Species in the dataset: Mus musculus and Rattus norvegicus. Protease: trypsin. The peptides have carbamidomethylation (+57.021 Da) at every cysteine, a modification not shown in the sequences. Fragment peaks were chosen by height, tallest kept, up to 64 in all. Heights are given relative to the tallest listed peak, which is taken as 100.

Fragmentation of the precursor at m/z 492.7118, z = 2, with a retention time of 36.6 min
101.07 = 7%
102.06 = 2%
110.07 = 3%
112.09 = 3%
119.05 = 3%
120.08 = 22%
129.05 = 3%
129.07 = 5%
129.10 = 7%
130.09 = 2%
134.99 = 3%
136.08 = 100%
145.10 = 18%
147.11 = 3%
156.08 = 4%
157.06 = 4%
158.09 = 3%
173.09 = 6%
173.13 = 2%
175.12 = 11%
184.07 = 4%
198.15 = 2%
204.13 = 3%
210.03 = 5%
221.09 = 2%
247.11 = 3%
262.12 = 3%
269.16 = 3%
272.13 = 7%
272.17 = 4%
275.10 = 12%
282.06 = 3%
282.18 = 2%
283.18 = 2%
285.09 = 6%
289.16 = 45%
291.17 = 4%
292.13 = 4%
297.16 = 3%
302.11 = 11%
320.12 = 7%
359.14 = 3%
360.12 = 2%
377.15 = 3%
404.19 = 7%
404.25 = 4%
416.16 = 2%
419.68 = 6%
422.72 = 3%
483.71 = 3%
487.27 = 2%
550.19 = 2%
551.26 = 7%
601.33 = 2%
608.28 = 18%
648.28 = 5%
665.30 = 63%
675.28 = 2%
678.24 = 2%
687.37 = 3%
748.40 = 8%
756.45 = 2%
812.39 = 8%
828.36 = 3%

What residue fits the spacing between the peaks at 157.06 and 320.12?
The separation is 163.06, consistent with tyrosine (Y) at residue mass 163.06.

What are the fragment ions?
immonium Q = 101.07 | immonium R-NH3 = 112.09 | immonium F = 120.08 | a1 = 129.07 | immonium Y = 136.08 | b1 = 157.06 | y1-NH3 = 158.09 | y1 = 175.12 | internal YG = 221.09 | internal GGF = 262.12 | y2-NH3 = 272.13 | y2 = 289.16 | a2 = 292.13 | b2-H2O = 302.11 | b2 = 320.12 | b3-H2O = 359.14 | b3-NH3 = 360.12 | b3 = 377.15 | y3 = 404.19 | b4-H2O = 416.16 | p-H2O 2+ = 483.71 | y4 = 551.26 | y5 = 608.28 | y6-NH3 = 648.28 | y6 = 665.30 | b6-H2O = 678.24 | y7 = 828.36

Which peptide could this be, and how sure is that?
(+27.99)-QYGGFDNR [85%] / anything else [15%]

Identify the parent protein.
Receptor-type tyrosine-protein phosphatase S (Ptprs, B0V2N1, Mus musculus), residues 1202 to 1209; the same sequence is also encoded elsewhere (other genes: 4).

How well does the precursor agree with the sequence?
With a calculated m/z of 492.7121, the error comes to -0.7 ppm.

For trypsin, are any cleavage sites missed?
None present.

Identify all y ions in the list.
y1, y2, y3, y4, y5, y6 and y7.